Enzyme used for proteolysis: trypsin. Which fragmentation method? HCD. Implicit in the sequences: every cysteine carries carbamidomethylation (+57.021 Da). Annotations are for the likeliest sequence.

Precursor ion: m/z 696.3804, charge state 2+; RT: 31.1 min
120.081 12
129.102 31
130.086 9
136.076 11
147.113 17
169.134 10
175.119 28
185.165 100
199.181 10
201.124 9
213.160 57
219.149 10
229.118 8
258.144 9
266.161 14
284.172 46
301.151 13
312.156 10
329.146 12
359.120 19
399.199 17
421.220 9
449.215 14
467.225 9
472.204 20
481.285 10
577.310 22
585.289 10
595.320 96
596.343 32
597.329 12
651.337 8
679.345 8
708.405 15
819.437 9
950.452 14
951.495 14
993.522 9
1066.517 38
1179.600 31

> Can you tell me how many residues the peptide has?
The peptide is 12 residues long.

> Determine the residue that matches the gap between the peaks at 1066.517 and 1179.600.
For a gap of 113.083, the match is leucine or isoleucine (L/I), with residue mass 113.084.

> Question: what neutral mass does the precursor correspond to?
1390.746 Da. Working: subtract the proton mass 1.00728 from the m/z, then multiply by 2.

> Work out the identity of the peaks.
y1 +K (147.113) | y2 +H (284.172) | y3 +D (399.199) | y5 +PV (595.320) | y6 +L (708.405) | y8 +DQ (951.495) | y9 +D (1066.517) | y10 +I (1179.600) | b2 +VI (213.160) | y1-H2O (129.102) | y1-NH3 (130.086) | y2-H2O (266.161) | y5-H2O (577.310) | y7-NH3 (819.437) | a2 (185.165) | internal ID-CO (201.124) | internal ID (229.118) | internal PVD (312.156) | internal DDQ (359.120) | internal PVDH (449.215) | internal IDDQ (472.204)

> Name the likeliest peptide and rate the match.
{"VIIDDQLPVDHK": 0.99}

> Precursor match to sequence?
The computed m/z is 696.3801; the error is therefore +0.4 ppm.

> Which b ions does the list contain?
b2.

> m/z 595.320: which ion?
m/z 595.320 = y5; the last 5 residues (PVDHK), charge 1+.